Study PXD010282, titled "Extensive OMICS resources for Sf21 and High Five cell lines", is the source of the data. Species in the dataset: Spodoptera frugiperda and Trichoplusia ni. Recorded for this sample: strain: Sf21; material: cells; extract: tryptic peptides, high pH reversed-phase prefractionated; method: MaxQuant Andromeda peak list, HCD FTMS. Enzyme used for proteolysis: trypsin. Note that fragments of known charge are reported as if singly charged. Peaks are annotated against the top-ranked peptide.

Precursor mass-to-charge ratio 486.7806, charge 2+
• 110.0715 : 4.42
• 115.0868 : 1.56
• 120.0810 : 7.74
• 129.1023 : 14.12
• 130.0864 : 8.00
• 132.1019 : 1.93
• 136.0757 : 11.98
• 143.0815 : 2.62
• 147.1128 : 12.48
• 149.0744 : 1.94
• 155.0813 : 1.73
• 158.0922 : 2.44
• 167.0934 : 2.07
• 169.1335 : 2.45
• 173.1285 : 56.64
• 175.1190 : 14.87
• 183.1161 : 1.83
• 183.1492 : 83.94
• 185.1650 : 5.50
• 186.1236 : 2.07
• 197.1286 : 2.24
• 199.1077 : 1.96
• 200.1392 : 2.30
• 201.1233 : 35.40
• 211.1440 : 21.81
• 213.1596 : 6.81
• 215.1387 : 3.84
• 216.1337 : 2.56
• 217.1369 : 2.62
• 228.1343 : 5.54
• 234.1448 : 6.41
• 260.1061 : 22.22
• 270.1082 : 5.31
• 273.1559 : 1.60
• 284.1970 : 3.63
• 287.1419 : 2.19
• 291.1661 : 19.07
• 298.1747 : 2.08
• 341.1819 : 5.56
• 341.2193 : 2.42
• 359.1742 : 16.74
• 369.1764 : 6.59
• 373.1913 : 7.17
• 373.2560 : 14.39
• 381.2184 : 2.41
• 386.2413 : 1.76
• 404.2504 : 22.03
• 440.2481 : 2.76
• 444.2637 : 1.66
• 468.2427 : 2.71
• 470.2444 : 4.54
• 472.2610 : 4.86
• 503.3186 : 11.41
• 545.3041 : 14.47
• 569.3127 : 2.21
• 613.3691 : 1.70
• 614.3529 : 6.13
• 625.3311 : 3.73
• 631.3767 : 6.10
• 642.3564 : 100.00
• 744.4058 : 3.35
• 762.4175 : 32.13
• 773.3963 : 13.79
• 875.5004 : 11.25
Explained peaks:
* 147.1128 = y1
* 234.1448 = y2
* 291.1661 = y3
* 404.2504 = y4
* 503.3186 = y5
* 631.3767 = y6
* 762.4175 = y7
* 875.5004 = y8
* 211.1440 = b2
* 470.2444 = b4
* 569.3127 = b5
* 129.1023 = y1-H2O
* 130.0864 = y1-NH3
* 216.1337 = y2-H2O
* 273.1559 = y3-H2O
* 386.2413 = y4-H2O
* 613.3691 = y6-H2O
* 614.3529 = y6-NH3
* 744.4058 = y7-H2O
* 183.1492 = a2
* 341.2193 = QVL internal
* 359.1742 = MQV internal
* 373.1913 = IMQ internal
* 472.2610 = IMQV internal
Rank 1: PIMQVLGSK
How sure: very strong, 99%
Mods: none
Error: -0.8 ppm
Matched intensity: 44%
Bond coverage: 8 of 8
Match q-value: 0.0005
Source protein: Replication protein A subunit (SFRICE_006183, A0A2H1WY01)
Location: 22-30
Species: Spodoptera frugiperda
Observed mass: 971.547 Da
Residues the ladder does not order: none